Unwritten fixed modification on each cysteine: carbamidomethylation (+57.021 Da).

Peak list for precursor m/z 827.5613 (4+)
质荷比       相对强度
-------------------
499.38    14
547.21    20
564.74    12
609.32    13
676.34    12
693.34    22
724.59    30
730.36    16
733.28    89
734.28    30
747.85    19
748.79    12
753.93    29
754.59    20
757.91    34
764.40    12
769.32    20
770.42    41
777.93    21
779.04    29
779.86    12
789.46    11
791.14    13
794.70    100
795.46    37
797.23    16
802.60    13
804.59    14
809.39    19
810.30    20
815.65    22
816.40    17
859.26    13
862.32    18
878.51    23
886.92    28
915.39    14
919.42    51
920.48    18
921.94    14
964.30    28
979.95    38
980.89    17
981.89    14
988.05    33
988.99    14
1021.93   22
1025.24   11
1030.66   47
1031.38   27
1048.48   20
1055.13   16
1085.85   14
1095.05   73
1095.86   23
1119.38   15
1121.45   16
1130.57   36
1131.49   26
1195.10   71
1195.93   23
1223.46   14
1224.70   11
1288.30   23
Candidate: EGSS[Phospho]EKDEGEQEEEEGETEAEGEGEEAEAK, 45% or EGS[Phospho]SEKDEGEQEEEEGETEAEGEGEEAEAK, 45%
The peaks do not settle the modification site.
Protein: Neurofilament medium polypeptide (Nefm, P08553) | Location: 548-577
Labelled peaks (best match): {"547.21": "y5", "564.74": "b10^2", "676.34": "y6", "693.34": "b12^2", "733.28": "y7", "734.28": "y7 13C", "757.91": "b13^2", "862.32": "y8", "886.92": "b15^2", "915.39": "b16^2", "919.42": "y9", "920.48": "y9 13C", "979.95": "b17^2", "1030.66": "b18^2", "1031.38": "y10-17", "1048.48": "y10", "1095.05": "b19^2", "1119.38": "y11", "1130.57": "b20^2", "1195.10": "b21^2", "1223.46": "b22^2", "1288.30": "b23^2"}

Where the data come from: The origin of the sample is Mus musculus. The sample: material: hippocampus; time: 9 months of age; extract: TiO2-enriched phosphopeptides. The protease here was trypsin. Peptides were fragmented with CID and the spectra were recorded on LTQ Orbitrap Elite. Fragment tolerance: 0.5 m/z.